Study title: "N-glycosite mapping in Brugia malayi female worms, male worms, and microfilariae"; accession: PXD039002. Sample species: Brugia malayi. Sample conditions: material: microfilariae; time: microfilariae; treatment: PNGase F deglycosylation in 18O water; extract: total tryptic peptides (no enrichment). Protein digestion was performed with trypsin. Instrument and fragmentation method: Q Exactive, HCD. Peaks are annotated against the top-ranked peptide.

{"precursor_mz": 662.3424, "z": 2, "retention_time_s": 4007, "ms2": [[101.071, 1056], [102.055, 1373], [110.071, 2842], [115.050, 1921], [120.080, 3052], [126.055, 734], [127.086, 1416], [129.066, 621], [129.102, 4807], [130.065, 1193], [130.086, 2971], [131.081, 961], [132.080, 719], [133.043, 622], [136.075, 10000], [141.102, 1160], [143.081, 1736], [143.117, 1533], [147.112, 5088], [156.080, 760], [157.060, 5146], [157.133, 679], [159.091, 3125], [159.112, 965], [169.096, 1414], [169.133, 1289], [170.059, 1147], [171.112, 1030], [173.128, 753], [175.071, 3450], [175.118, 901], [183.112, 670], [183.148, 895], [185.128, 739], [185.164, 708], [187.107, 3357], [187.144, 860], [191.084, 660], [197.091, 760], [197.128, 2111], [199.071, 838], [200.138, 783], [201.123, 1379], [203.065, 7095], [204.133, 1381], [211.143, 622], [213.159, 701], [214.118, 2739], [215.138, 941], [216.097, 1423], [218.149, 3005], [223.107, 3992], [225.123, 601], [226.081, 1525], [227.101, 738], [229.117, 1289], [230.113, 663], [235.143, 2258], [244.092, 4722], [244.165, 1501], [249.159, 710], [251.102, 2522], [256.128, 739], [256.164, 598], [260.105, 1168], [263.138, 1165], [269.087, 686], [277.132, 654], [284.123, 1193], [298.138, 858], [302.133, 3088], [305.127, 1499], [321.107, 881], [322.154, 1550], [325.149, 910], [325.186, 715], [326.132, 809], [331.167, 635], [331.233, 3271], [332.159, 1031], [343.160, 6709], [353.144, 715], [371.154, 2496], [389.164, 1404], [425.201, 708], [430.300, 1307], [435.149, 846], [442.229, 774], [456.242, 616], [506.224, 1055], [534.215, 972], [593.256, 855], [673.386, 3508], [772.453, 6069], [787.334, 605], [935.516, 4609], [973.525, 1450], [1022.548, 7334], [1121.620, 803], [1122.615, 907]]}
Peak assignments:
147.112	y_1+
218.149	y_2+
331.233	y_3+
430.300	y_4+
673.386	y_6+
772.453	y_7+
935.516	y_8+
1022.548	y_9+
1121.620	y_10+
203.065	b_2+
302.133	b_3+
389.164	b_4+
129.102	y_1-H2O+
130.086	y_1-NH3+
200.138	y_2-H2O+
201.123	y_2-NH3+
284.123	b_3-H2O+
371.154	b_4-H2O+
534.215	b_5-H2O+
175.071	a_2+
325.149	VNE-H2O internal
343.160	VNE internal
442.229	VNEV internal
456.242	NEVL internal
506.224	YVNE internal
102.055	imm E
136.075	imm Y
1122.615	y_10+ isotope
Shortlist:
1. SDVSYVNEVLAK (confidence 0.99)
Modifications: none
Chemical formula: C58H94N14O21
Calculated mass: 1322.6718 Da
Error: -1.2 ppm
Matched intensity: 48%
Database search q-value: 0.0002
Observed mass: 1322.670 Da
Order not fixed by the main ion series: S1-D2, N7-E8